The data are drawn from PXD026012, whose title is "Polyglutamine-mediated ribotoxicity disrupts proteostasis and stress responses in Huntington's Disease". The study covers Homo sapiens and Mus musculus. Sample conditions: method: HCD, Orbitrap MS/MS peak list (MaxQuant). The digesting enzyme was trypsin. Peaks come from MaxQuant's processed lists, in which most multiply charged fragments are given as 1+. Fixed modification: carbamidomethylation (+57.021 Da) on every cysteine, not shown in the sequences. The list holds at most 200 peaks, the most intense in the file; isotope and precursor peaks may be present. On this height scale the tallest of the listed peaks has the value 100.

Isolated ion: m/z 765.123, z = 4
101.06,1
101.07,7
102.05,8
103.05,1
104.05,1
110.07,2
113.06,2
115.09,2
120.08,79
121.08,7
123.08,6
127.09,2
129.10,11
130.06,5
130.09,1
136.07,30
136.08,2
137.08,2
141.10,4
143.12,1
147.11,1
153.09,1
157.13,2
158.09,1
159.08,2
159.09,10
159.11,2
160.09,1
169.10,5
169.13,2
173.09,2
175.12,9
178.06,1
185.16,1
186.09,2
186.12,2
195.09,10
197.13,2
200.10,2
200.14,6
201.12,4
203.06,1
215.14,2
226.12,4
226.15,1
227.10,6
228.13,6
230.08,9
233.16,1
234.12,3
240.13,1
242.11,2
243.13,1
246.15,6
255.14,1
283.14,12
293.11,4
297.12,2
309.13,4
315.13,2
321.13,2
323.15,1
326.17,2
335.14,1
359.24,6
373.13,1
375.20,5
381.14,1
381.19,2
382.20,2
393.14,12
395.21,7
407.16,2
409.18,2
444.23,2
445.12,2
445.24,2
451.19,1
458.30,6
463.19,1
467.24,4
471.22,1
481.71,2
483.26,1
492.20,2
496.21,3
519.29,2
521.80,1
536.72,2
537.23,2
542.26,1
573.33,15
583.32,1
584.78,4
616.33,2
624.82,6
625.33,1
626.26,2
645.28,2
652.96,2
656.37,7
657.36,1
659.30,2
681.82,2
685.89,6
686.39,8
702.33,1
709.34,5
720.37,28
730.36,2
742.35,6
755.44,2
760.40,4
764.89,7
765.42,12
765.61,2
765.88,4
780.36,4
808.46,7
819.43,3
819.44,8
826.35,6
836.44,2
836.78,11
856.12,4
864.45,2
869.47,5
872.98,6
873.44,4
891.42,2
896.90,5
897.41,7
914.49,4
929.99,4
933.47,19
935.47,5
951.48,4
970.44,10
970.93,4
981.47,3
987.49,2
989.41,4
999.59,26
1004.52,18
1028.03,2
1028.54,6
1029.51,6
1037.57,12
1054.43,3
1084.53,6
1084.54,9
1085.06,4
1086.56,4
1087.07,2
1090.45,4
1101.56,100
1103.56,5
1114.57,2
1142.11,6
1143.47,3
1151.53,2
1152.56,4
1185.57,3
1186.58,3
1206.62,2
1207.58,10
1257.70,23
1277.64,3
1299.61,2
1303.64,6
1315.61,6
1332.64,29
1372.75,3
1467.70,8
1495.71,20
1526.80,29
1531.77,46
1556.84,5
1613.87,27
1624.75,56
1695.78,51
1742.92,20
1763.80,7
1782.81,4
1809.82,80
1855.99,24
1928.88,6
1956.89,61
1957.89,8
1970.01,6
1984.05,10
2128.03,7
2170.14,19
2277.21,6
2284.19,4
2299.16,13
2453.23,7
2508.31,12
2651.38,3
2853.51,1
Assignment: GHNCPK[Crotonyl]PVLNFYEANFPANVM[Oxidation]DVIAR [75%]; alternatively something unlisted [25%]
Precursor neutral mass: 3056.463 Da
Assigned peaks: imm(E) = 102.05, imm(M) = 104.05, imm(H) = 110.07, imm(F) = 120.08, imm(F) 13C = 121.08, imm(Y) = 136.07, imm(Y) 13C = 137.08, int PA-CO = 141.10, y1-NH3 = 158.09, int PA = 169.10, int PV-CO = 169.13, y1 = 175.12, int AN = 186.09, b2 = 195.09, int PV = 197.13, int LN-CO = 200.14, int LN = 228.13, y2 = 246.15, int PAN = 283.14, int YE = 293.11, b3 = 309.13, int EAN = 315.13, y3 = 359.24, int LNF = 375.20, int PANV = 382.20, y4 = 458.30, y8++ = 467.24, b13+++ = 542.26, y5 = 573.33, b10-NH3++ = 584.78, y11++ = 624.82, b16+++ = 652.96, y6-CH4SO = 656.37, y6 = 720.37, y7-CH4SO = 755.44, y7 = 819.44, b15-NH3++ = 896.90, y8 = 933.47, b16-NH3++ = 970.44, y9-NH3 = 987.49, y9 = 1004.52, y10-CH4SO = 1037.57, y10-NH3 = 1084.54, y10 = 1101.56, b10 = 1185.57, b10 13C = 1186.58, b11-NH3 = 1315.61, b11 = 1332.64, a12 = 1467.70, b12 = 1495.71, b13 = 1624.75, b14 = 1695.78, b15 = 1809.82, b16 = 1956.89, b16 13C = 1957.89